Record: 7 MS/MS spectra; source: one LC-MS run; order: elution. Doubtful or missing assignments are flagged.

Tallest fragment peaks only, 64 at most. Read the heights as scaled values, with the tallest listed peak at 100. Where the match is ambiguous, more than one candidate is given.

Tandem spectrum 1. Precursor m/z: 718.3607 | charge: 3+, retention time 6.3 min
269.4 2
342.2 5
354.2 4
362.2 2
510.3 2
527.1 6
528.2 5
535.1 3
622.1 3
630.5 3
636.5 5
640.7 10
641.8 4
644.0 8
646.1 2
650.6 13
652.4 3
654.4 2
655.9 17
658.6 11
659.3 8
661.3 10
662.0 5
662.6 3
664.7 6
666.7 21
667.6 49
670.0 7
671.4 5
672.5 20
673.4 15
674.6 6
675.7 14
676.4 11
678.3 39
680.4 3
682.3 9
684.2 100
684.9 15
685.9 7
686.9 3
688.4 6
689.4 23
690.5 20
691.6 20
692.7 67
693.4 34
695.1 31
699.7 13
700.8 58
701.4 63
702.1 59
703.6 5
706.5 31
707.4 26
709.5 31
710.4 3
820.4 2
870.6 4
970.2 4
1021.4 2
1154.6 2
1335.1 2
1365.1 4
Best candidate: unidentified

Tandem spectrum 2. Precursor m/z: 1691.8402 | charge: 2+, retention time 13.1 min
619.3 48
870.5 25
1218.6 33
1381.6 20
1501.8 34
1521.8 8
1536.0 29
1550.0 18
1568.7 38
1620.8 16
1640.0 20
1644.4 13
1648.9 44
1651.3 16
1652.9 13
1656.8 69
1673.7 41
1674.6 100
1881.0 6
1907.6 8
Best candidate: no reliable match

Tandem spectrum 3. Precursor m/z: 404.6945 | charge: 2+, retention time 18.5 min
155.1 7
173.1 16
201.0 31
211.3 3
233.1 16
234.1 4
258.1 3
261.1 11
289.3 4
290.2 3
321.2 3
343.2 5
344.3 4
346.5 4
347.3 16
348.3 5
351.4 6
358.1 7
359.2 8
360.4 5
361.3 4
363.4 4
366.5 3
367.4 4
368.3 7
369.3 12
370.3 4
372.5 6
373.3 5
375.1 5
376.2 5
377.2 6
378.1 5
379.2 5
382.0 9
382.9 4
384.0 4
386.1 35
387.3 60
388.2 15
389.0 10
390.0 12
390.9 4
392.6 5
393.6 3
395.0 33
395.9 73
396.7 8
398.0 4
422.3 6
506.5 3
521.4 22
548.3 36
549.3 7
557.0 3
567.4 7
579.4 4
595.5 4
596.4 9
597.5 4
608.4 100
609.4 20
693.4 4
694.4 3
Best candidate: no peptide assigned

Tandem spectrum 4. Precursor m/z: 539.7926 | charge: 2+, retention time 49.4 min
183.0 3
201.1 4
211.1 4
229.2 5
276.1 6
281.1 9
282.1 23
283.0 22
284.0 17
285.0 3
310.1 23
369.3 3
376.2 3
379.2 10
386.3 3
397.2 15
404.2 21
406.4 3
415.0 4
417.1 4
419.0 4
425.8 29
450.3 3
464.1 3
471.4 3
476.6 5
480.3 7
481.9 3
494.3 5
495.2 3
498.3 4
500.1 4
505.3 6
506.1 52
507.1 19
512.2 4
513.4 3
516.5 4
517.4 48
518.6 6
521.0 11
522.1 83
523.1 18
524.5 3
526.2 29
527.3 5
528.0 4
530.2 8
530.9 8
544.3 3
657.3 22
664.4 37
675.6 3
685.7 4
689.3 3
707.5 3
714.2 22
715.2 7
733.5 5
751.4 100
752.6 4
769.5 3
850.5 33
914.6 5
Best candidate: EVVSFLQEK - 98%
Fragment ions: y2 at 276.1, y3 at 404.2, y4 at 517.4, y5 at 664.4, y6 at 751.4, y6++ at 376.2, y7 at 850.5, y7++ at 425.8, b2 at 229.2, y6-H2O at 733.5, b2-H2O at 211.1, b3-H2O at 310.1, b4-H2O at 397.2, b5-H2O at 544.3, b6-H2O at 657.3, a2 at 201.1, y6 iso1 at 752.6

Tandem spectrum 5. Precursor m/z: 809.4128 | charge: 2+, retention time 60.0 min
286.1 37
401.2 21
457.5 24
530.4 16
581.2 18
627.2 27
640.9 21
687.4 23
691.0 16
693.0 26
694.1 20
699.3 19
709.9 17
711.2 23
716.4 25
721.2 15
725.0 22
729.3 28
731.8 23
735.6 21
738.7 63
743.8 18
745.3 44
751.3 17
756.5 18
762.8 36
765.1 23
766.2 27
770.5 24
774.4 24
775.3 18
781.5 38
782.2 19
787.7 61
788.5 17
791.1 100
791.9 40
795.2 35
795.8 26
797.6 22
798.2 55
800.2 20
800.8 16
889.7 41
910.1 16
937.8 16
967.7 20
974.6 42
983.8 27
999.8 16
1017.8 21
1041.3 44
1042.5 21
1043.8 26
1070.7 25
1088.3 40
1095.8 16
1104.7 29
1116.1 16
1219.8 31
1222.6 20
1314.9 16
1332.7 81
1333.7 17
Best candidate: VWIDSQTEEEIIR - 85%
Fragment ions: y3 at 401.2, y4 at 530.4, y7 at 889.7, y8 at 1017.8, y9 at 1104.7, y10 at 1219.8, y11 at 1332.7, b2 at 286.1, b6 at 729.3, y6-H2O at 770.5, y11 iso1 at 1333.7

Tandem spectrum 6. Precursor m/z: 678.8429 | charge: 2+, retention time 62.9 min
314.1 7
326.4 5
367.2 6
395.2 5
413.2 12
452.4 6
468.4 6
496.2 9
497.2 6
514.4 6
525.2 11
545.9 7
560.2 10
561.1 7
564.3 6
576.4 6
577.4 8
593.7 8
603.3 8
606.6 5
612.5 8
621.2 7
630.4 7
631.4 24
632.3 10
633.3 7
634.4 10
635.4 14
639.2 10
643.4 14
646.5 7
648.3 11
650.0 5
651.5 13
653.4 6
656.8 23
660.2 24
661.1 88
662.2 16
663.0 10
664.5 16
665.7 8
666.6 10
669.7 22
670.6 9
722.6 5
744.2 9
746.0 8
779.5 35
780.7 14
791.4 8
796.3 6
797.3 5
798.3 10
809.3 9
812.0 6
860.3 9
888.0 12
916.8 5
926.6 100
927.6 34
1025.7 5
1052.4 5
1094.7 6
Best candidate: ETTVFDYNVLR - 90%
Fragment ions: y5 at 664.5, y6 at 779.5, y7 at 926.6, y8 at 1025.7, b3-H2O at 314.1, b4-H2O at 413.2, b5-H2O at 560.2, b9-NH3 at 1052.4, y6 iso1 at 780.7, y7 iso1 at 927.6

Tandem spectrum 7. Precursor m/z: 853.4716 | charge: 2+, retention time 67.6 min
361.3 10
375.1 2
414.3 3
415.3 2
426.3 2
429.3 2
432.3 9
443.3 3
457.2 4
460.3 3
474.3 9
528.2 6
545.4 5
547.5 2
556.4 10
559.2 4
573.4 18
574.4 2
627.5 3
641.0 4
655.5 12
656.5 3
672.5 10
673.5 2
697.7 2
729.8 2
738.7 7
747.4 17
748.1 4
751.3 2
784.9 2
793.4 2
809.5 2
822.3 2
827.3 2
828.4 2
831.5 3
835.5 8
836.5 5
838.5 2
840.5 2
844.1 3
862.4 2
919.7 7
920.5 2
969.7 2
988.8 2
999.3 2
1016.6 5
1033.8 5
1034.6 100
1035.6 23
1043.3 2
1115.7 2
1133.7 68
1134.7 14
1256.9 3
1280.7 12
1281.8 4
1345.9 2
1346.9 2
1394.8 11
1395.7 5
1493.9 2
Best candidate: unidentified

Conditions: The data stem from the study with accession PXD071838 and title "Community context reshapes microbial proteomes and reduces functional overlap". Seven gut bacterial species were grown in YCFA medium with wheat straw fiber or fructose as single cultures, pairwise cultures and four-member consortia to test how community partners reshape each species' proteome. Cell pellets and culture supernatants were profiled by GeLC-MS/MS or fractionated shotgun proteomics. The digesting enzyme was trypsin. For these spectra the fragmentation method was CID. MS2 resolution: low (0.5 m/z tolerance).